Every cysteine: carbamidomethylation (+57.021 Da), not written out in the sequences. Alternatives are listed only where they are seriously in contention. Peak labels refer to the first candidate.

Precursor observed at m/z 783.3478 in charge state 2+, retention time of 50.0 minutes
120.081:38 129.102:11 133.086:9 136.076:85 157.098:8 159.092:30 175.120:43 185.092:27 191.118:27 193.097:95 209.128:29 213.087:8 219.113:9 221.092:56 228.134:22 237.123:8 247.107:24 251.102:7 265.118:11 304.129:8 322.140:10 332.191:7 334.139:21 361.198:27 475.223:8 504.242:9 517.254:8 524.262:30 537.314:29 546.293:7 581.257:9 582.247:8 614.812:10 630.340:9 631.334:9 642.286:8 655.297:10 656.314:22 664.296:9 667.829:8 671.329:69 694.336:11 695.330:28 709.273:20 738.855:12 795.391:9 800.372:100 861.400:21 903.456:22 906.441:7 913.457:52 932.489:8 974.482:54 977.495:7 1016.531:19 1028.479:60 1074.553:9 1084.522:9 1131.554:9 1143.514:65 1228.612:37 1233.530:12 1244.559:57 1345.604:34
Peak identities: y1 +R at 175.120; y2 +W at 361.198; y3 +Y at 524.262; y4 +F at 671.329; y5 +E at 800.372; y6 +I at 913.457; y7 +D at 1028.479; y8 +D at 1143.514; y9 +T at 1244.559; y10 +T at 1345.604; b2 +GY at 221.092; b3 +T at 322.140; y10-H2O^2 at 664.296; b3-H2O at 304.129; a2 at 193.097; internal YT-CO at 237.123; internal YT-H2O at 247.107; internal YT at 265.118; imm(F) at 120.081; imm(Y) at 136.076; imm(W) at 159.092
First choice: GYTTDDIEFYWR
Posterior probability: 99%
PTMs: none; Chemical formula: C73H96N16O23; Precursor mass error: -1.5 ppm; Intensity explained: 59%

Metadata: Taxon: Homo sapiens. The technique used to fragment the peptides was HCD.